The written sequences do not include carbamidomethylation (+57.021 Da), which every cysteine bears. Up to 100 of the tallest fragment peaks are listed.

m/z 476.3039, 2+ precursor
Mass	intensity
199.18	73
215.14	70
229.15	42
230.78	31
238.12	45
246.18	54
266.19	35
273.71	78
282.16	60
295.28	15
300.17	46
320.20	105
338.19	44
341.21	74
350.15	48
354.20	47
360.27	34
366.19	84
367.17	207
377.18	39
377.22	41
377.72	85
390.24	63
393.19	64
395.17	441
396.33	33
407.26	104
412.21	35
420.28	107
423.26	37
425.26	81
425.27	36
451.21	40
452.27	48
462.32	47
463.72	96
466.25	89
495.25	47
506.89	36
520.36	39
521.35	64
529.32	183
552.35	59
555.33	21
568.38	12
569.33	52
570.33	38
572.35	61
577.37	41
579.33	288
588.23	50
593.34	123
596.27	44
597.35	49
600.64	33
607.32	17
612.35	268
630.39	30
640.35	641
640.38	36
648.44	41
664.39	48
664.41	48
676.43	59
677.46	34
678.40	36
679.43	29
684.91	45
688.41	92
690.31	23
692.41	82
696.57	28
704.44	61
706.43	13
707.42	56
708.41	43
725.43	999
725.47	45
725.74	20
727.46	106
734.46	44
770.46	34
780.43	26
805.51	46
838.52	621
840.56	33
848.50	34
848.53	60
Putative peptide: LLLT[Dehydrated]PWVK - 0.90
Modifications: dehydration on T4 | Formula: C49H78N10O9 | Calculated mass: 950.5953 Da | Matched intensity: 34% | Backbone bonds with an ion: 7 of 7 | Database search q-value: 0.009 | Protein match: Eukaryotic translation initiation factor 3 subunit A (Eif3a, P23116) | Location: 144-151 | Taxon: Mus musculus | Neutral mass: 950.593 Da | Order not fixed by the main ion series: none
Annotated peaks:
y6	725.43
y7	838.52
y5	612.35
y4	529.32
b6-H2O	688.41
int. T[Dehydrated]PWV	466.25
a2	199.18
y6-H2O	707.42
y2	246.18
b7	805.51
y6-NH3	708.41
y2-NH3	229.15
b5	520.36
b6	706.43

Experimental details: The sample comes from Mus musculus. Conditions of this sample: material: bone marrow myeloma cells; treatment: immunoprecipitation with anti-YBX1 antibody; extract: YBX1 immunoprecipitate, in-gel trypsin digest. Peptides were generated by digestion with trypsin. Tandem mass spectra were obtained on Q Exactive HF by means of CID fragmentation.